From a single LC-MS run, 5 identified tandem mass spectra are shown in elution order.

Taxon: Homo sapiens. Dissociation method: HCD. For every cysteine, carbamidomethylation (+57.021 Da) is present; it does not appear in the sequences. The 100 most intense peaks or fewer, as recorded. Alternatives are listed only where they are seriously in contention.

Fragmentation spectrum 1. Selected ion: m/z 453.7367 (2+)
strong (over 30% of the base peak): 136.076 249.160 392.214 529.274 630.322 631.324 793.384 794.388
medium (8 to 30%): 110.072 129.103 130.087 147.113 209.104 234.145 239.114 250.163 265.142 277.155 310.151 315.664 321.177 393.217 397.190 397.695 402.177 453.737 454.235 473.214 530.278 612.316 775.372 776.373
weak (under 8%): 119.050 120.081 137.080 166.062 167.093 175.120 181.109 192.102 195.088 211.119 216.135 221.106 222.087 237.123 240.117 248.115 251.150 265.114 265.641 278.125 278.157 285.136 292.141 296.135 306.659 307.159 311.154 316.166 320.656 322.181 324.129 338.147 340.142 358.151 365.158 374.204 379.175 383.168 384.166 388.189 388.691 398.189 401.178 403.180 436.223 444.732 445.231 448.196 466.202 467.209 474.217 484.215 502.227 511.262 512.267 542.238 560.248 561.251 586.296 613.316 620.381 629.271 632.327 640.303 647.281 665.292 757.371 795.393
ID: IYTHASSK, 99%
Peak labels: 110.072 = imm. H | 129.103 = y1-H2O | 130.087 = y1-NH3 | 136.076 = imm. Y | 137.080 = imm. Y isotope | 147.113 = y1 | 181.109 = internal HA-CO | 209.104 = internal HA | 211.119 = internal TH-CO | 216.135 = y2-H2O | 221.106 = internal TH-H2O | 234.145 = y2 | 239.114 = internal TH | 240.117 = internal TH isotope | 249.160 = a2 | 250.163 = a2 isotope | 265.142 = y5(2+) | 265.641 = y5(2+) isotope | 277.155 = b2 | 278.125 = internal HAS-H2O | 278.157 = b2 isotope | 292.141 = internal THA-H2O | 296.135 = internal HAS | 306.659 = y6-H2O(2+) | 307.159 = y6-H2O(2+) isotope | 310.151 = internal THA | 311.154 = internal THA isotope | 315.664 = y6(2+) | 316.166 = y6(2+) isotope | 321.177 = y3 | 322.181 = y3 isotope | 374.204 = y4-H2O | 383.168 = internal HASS | 384.166 = internal YTH-H2O | 388.189 = y7-H2O(2+) | 388.691 = y7-H2O(2+) isotope | 392.214 = y4 | 393.217 = y4 isotope | 402.177 = internal YTH | 403.180 = internal YTH isotope | 444.732 = p-H2O(2+) | 445.231 = p-H2O(2+) isotope | 453.737 = p(2+) | 454.235 = p(2+) isotope | 473.214 = internal YTHA | 474.217 = internal YTHA isotope | 511.262 = y5-H2O | 512.267 = y5-H2O isotope | 529.274 = y5 | 530.278 = y5 isotope | 586.296 = b5 | 612.316 = y6-H2O | 613.316 = y6-H2O isotope | 630.322 = y6 | 631.324 = y6 isotope | 632.327 = y6 2nd isotope | 775.372 = y7-H2O | 776.373 = y7-H2O isotope | 793.384 = y7 | 794.388 = y7 isotope | 795.393 = y7 2nd isotope

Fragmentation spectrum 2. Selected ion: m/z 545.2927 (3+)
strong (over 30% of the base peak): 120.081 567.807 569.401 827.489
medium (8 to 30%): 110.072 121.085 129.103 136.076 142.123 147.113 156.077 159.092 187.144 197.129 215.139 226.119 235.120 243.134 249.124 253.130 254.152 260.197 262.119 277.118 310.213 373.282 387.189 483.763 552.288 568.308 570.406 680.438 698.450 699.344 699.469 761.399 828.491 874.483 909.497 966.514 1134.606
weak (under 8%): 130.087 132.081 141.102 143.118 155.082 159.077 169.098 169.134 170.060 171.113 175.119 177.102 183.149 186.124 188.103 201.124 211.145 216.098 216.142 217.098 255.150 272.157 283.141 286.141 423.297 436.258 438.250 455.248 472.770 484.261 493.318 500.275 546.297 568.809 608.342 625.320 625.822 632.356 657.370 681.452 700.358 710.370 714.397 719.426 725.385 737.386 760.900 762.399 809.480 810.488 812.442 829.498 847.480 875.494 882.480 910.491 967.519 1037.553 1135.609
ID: ITGLDPAGPLFNGKPH, 99%
Peak labels: 110.072 = imm. H | 120.081 = imm. F | 121.085 = imm. F isotope | 141.102 = internal PA-CO | 143.118 = internal GL-CO | 155.082 = internal GP | 156.077 = y1 | 159.077 = internal TG | 169.098 = internal PA | 171.113 = internal GL | 183.149 = internal PL-CO | 186.124 = internal GK | 187.144 = a2 | 197.129 = b2-H2O | 211.145 = internal PL | 215.139 = b2 | 216.142 = b2 isotope | 226.119 = internal PAG | 235.120 = y2-H2O | 253.130 = y2 | 254.152 = b3-H2O | 262.119 = internal FN | 272.157 = b3 | 286.141 = internal GLD | 387.189 = internal TGLD | 436.258 = internal PAGPL | 438.250 = y4 | 455.248 = y8(2+) | 483.763 = y9(2+) | 484.261 = y9(2+) isotope | 500.275 = b5 | 552.288 = y5 | 567.807 = y11(2+) | 568.308 = y11(2+) isotope | 568.809 = y11(2+) 2nd isotope | 625.320 = y12(2+) | 625.822 = y12(2+) isotope | 657.370 = internal PLFNGK | 710.370 = y14(2+) | 725.385 = b8 | 760.900 = y15(2+) | 812.442 = y7 | 909.497 = y8 | 966.514 = y9 | 967.519 = y9 isotope | 1037.553 = y10 | 1134.606 = y11 | 1135.609 = y11 isotope

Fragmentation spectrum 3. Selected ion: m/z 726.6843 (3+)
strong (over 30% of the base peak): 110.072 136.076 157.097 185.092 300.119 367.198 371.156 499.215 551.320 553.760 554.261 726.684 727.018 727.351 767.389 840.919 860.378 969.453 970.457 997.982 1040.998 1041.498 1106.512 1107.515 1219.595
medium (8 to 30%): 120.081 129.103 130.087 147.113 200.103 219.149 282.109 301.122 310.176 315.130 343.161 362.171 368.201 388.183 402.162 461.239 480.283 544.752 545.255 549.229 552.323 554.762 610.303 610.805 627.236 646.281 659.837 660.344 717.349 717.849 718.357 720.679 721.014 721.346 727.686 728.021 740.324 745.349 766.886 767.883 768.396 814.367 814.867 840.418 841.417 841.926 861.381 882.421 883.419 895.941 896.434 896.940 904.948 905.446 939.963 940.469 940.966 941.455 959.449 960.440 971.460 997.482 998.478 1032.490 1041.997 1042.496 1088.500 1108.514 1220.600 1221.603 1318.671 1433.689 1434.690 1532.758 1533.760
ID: PSDAQFVDVIHSDTDALGYK, 99%
Peak labels: 110.072 = imm. H | 120.081 = imm. F | 129.103 = y1-H2O | 130.087 = y1-NH3 | 136.076 = imm. Y | 147.113 = y1 | 157.097 = a2 | 185.092 = b2 | 200.103 = internal AQ | 282.109 = b3-H2O | 300.119 = b3 | 301.122 = b3 isotope | 310.176 = y2 | 315.130 = internal DAQ | 343.161 = a4 | 362.171 = internal FVD | 367.198 = y3 | 368.201 = y3 isotope | 371.156 = b4 | 402.162 = internal SDAQ | 461.239 = internal FVDV | 480.283 = y4 | 499.215 = b5 | 544.752 = y10-H2O(2+) | 545.255 = y10-H2O(2+) isotope | 551.320 = y5 | 552.323 = y5 isotope | 553.760 = y10(2+) | 554.261 = y10(2+) isotope | 554.762 = y10(2+) 2nd isotope | 610.303 = y11(2+) | 610.805 = y11(2+) isotope | 646.281 = b6 | 659.837 = y12(2+) | 660.344 = y12(2+) isotope | 717.349 = y13(2+) | 717.849 = y13(2+) isotope | 718.357 = y13(2+) 2nd isotope | 720.679 = p-H2O(3+) | 721.014 = p-NH3(3+) | 721.346 = p-NH3(3+) isotope | 726.684 = p(3+) | 727.018 = p(3+) isotope | 727.351 = p(3+) 2nd isotope | 727.686 = p(3+) 3rd isotope | 745.349 = b7 | 766.886 = y14(2+) | 767.389 = y7 | 768.396 = y7 isotope | 814.367 = b15(2+) | 814.867 = b15(2+) isotope | 840.418 = y15(2+) | 840.919 = y15(2+) isotope | 841.417 = y15(2+) 2nd isotope | 841.926 = y15(2+) 3rd isotope | 860.378 = b8 | 861.381 = b8 isotope | 882.421 = y8 | 883.419 = y8 isotope | 895.941 = y16-NH3(2+) | 939.963 = y17(2+) | 940.469 = y17(2+) isotope | 940.966 = y17(2+) 2nd isotope | 959.449 = b9 | 969.453 = y9 | 970.457 = y9 isotope | 971.460 = y9 2nd isotope | 997.482 = y18(2+) | 997.982 = y18(2+) isotope | 998.478 = y18(2+) 2nd isotope | 1032.490 = y19-NH3(2+) | 1040.998 = y19(2+) | 1041.498 = y19(2+) isotope | 1041.997 = y19(2+) 2nd isotope | 1042.496 = y19(2+) 3rd isotope | 1088.500 = y10-H2O | 1106.512 = y10 | 1107.515 = y10 isotope | 1108.514 = y10 2nd isotope | 1219.595 = y11 | 1220.600 = y11 isotope | 1221.603 = y11 2nd isotope | 1318.671 = y12 | 1433.689 = y13 | 1434.690 = y13 isotope | 1532.758 = y14 | 1533.760 = y14 isotope

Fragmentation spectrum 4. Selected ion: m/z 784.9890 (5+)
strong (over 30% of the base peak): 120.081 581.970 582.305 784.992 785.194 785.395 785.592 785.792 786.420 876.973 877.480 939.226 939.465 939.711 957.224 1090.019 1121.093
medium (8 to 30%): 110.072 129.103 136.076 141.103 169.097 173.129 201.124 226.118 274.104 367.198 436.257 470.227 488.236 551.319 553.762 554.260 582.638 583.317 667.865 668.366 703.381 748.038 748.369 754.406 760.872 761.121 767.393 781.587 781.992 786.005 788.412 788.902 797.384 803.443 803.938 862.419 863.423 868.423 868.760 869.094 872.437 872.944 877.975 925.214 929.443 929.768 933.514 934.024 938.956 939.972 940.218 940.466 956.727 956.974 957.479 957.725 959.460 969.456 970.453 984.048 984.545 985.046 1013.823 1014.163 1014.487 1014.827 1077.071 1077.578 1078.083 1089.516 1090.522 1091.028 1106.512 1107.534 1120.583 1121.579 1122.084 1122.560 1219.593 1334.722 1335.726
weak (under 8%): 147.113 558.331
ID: PAGPLFNGKPHQDRLDPSDAQFVDVIHSDTDALGYK, 90%
Peak labels: 110.072 = imm. H | 120.081 = imm. F | 129.103 = y1-H2O | 136.076 = imm. Y | 141.103 = a2 | 147.113 = y1 | 169.097 = b2 | 226.118 = b3 | 274.104 = internal SDA | 367.198 = y3 | 436.257 = b5 | 551.319 = y5 | 553.762 = y10(2+) | 554.260 = y10(2+) isotope | 581.970 = b16(3+) | 582.305 = b16(3+) isotope | 582.638 = b16(3+) 2nd isotope | 583.317 = b6 | 748.038 = b21(3+) | 748.369 = b21(3+) isotope | 767.393 = y7 | 781.587 = p-NH3(5+) | 784.992 = p(5+) | 785.194 = p(5+) isotope | 785.395 = p(5+) 2nd isotope | 785.592 = p(5+) 3rd isotope | 868.423 = b24(3+) | 868.760 = b24(3+) isotope | 869.094 = b24(3+) 2nd isotope | 969.456 = y9 | 970.453 = y9 isotope | 1089.516 = y20(2+) | 1090.019 = y20(2+) isotope | 1090.522 = y20(2+) 2nd isotope | 1091.028 = y20(2+) 3rd isotope | 1106.512 = y10 | 1219.593 = y11

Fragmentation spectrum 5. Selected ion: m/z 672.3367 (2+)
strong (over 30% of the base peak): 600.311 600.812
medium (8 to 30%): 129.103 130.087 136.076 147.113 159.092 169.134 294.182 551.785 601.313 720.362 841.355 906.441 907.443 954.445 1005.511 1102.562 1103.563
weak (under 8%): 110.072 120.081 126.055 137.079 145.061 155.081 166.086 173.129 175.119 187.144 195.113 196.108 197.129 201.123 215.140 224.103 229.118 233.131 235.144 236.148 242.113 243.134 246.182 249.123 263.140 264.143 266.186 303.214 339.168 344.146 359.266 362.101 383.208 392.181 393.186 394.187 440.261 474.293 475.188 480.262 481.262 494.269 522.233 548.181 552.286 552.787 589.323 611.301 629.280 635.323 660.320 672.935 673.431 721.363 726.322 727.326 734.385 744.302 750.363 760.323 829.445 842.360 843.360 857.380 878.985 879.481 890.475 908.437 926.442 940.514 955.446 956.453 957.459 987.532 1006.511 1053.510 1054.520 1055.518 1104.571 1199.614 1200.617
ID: GSPPVWMDDLVK, 99%
Peak labels: 129.103 = y1-H2O | 130.087 = y1-NH3 | 145.061 = b2 | 147.113 = y1 | 159.092 = imm. W | 169.134 = internal PV-CO | 195.113 = internal PP | 197.129 = internal PV | 201.123 = internal DL-CO | 224.103 = b3-H2O | 229.118 = internal DL | 242.113 = b3 | 246.182 = y2 | 294.182 = internal PPV | 339.168 = b4 | 344.146 = internal DDL | 359.266 = y3 | 362.101 = internal MDD | 383.208 = internal PVW | 474.293 = y4 | 475.188 = internal MDDL | 480.262 = internal PPVW | 481.262 = internal PPVW isotope | 548.181 = internal WMDD | 551.785 = y9(2+) | 552.286 = y9(2+) isotope | 552.787 = y9(2+) 2nd isotope | 589.323 = y5 | 600.311 = y10(2+) | 600.812 = y10(2+) isotope | 601.313 = y10(2+) 2nd isotope | 611.301 = internal PPVWM | 629.280 = internal PVWMD | 720.362 = y6 | 721.363 = y6 isotope | 744.302 = internal PVWMDD | 906.441 = y7 | 907.443 = y7 isotope | 1005.511 = y8 | 1006.511 = y8 isotope | 1102.562 = y9 | 1103.563 = y9 isotope | 1104.571 = y9 2nd isotope | 1199.614 = y10 | 1200.617 = y10 isotope